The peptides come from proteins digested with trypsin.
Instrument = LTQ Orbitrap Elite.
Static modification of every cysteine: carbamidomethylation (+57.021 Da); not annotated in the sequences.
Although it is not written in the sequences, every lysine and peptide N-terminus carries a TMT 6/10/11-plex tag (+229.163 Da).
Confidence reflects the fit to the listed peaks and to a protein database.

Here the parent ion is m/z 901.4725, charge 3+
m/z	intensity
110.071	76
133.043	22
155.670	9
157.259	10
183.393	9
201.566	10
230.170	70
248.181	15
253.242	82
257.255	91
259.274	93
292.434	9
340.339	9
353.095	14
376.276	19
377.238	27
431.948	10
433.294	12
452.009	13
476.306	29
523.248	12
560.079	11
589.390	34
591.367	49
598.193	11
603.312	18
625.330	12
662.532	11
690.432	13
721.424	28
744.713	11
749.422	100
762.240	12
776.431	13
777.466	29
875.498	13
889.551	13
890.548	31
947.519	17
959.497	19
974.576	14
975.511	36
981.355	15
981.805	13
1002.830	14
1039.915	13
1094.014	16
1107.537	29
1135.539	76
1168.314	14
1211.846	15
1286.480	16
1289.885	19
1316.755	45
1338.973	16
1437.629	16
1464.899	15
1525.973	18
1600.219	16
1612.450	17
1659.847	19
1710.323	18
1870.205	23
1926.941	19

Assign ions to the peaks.
| m/z | ion |
|---|---|
| 376.276 | y1+ +K |
| 591.367 | y3+ +SQ |
| 690.432 | y4+ +V |
| 777.466 | y5+ +S |
| 890.548 | y6+ +L |
| 1316.755 | y10+ |
| 377.238 | b1+ +F |
| 476.306 | b2+ +V |
| 589.390 | b3+ +L |
| 749.422 | b4+ +C |
| 975.511 | b6+ +PE |
| 1135.539 | b7+ +C |
| 721.424 | a4+ |
| 947.519 | a6+ |
| 110.071 | immonium H |
| 133.043 | immonium C(cam) |
| 230.170 | whole tag |

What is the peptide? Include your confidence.
FVLCPECHNPETVLSVSQK
Est. probability: 0.99

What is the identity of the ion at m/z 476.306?
That's b2+ at m/z 476.306, in other words the first 2 residues (FV), charge 1+.

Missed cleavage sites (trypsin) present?
None present.